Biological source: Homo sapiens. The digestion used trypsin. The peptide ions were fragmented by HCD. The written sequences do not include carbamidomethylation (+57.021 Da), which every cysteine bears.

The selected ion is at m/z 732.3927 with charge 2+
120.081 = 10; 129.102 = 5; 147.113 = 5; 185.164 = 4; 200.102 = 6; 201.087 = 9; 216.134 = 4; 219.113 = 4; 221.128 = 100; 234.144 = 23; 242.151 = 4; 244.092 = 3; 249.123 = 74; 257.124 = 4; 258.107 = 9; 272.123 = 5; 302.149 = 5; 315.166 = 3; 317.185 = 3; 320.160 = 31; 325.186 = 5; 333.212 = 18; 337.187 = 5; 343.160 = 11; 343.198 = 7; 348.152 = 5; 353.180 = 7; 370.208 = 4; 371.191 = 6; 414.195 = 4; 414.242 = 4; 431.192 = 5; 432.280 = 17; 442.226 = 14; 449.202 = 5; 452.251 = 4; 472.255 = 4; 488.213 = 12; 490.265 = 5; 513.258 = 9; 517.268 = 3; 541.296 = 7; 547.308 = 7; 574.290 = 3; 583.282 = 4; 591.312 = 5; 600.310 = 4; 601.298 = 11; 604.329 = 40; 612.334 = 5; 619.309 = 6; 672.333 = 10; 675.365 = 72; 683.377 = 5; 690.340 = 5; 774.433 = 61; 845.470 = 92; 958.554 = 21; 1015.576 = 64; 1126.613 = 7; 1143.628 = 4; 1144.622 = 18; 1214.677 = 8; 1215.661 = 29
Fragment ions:
ion	m/z
y1	147.113
y2	234.144
y3	333.212
y4	432.280
y5	547.308
y6	604.329
y7	675.365
y8	774.433
y9	845.470
y10	958.554
y11	1015.576
y12	1144.622
y13	1215.661
b2	249.123
b3	320.160
b4	449.202
b6	619.309
b7	690.340
y1-H2O	129.102
y2-H2O	216.134
y12-H2O	1126.613
b3-H2O	302.149
b4-H2O	431.192
b5-H2O	488.213
b6-H2O	601.298
b7-H2O	672.333
a2	221.128
a6	591.312
internal AQ(+0.98)	201.087
internal FA	219.113
internal GLA	242.151
internal AGD	244.092
internal AQ(+0.98)G	258.107
internal GDV	272.123
internal VAGD	343.160
internal FAQ(+0.98)	348.152
internal AQ(+0.98)GL	371.191
imm. F	120.081
Top hit: TFAQ(+0.98)GLAVAGDVVSK (0.99)
Modifications: deamidation on Q4
Calculated mass: 1462.7668 Da
Error: +2.8 ppm
Cleavages seen: 13 of 14
Protein match: Glypican-4 (GPC4, O75487)
Species: Homo sapiens